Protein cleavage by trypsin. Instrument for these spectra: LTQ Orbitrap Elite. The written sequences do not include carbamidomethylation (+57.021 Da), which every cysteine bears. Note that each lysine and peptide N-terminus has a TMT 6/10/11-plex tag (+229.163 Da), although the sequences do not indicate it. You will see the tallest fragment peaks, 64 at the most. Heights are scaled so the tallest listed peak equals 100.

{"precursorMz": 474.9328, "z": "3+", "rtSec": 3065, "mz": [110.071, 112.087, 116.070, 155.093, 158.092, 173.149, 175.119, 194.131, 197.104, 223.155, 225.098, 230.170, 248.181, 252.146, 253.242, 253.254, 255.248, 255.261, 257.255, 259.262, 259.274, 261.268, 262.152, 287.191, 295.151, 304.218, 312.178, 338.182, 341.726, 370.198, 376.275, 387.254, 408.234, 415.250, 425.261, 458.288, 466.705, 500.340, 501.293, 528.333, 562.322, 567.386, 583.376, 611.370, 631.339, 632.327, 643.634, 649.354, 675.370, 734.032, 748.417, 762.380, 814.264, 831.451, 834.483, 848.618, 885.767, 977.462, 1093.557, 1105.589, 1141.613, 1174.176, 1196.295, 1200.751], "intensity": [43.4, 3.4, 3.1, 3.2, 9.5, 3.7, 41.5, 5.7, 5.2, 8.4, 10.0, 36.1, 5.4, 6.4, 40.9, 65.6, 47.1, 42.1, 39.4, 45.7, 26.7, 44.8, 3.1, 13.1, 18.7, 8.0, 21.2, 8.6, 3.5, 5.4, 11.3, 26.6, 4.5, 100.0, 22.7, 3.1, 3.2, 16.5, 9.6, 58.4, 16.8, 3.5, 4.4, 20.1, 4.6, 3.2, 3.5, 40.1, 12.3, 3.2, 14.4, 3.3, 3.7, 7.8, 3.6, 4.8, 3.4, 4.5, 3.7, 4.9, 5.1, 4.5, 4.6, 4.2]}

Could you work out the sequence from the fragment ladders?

For precursor m/z 474.9328 and charge 3+: neutral mass 1421.777 Da.

y ladder from the C-terminus, baseline water + proton = 19.018:
y1 175.119: +156.101 = R
y2 312.178: +137.059 = H
y3 425.261: +113.083 = L/I
y4 562.322: +137.061 = H
y5 649.354: +87.032 = S
y6 748.417: +99.063 = V
MH+ minus the last y ion: 674.37 = a gap that this step does not resolve

Starting from a proton (1.007), the b series reads from the N-terminus:
b1 287.191: +286.184 = G with the terminal +229.16
b2 415.250: +128.059 = Q
b3 528.333: +113.083 = L/I
b4 675.370: +147.037 = M(+15.99)

matched_peptide = GQLM[Oxidation]VSHLHR; calculated_mass = 1421.776 Da. These steps cannot tell L from I.

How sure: 99%
Peak annotations:
415.250	b2+
528.333	b3+
110.071	immonium H
175.119	y1+
649.354	y5+
230.170	cleaved tag
387.254	a2+
425.261	y3+
312.178	y2+
611.370	b4-CH4SO+
295.151	y2-NH3+
562.322	y4+
500.340	a3+
748.417	y6+
287.191	b1+
675.370	b4+
225.098	int SH
158.092	y1-NH3+
338.182	int SHL
197.104	int SH-CO
631.339	y5-H2O+
408.234	y3-NH3+
112.087	immonium R-NH3
632.327	y5-NH3+